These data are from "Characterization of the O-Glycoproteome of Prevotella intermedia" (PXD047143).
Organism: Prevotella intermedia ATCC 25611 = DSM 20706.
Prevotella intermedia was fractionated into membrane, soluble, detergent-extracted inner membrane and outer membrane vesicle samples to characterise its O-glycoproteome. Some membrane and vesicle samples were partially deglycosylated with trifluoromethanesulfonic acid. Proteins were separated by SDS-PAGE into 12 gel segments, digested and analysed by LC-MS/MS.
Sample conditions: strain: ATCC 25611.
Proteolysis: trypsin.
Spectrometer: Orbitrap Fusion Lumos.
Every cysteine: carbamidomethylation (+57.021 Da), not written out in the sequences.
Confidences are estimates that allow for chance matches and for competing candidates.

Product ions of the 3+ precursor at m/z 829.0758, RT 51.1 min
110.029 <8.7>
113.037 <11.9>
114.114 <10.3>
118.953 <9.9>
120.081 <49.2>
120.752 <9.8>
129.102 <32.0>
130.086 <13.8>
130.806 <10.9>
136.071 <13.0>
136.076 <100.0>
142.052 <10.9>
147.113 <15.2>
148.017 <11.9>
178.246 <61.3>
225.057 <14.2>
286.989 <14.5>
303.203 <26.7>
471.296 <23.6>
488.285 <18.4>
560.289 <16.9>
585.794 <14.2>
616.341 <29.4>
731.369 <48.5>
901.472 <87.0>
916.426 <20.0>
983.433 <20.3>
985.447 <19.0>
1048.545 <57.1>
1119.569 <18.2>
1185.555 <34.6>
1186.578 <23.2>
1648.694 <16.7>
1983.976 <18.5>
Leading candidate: EDLKSDIDSLSYAFGIDQGQGVK [90%]
Elemental formula: C108H169N27O40
Error: +1.4 ppm
Intensity explained: 66%
Bonds covered: 9 of 22
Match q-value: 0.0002
Observed mass: 2484.206 Da
Peak assignments: 120.081: F immonium; 129.102: y1-H2O+; 130.086: y1-NH3+; 136.076: Y immonium; 147.113: y1+; 303.203: y3+; 488.285: y5+; 560.289: y11++; 616.341: y6+; 731.369: y7+; 901.472: y9+; 916.426: b8+; 985.447: b9-H2O+; 1048.545: y10+; 1119.569: y11+; 1185.555: b11-H2O+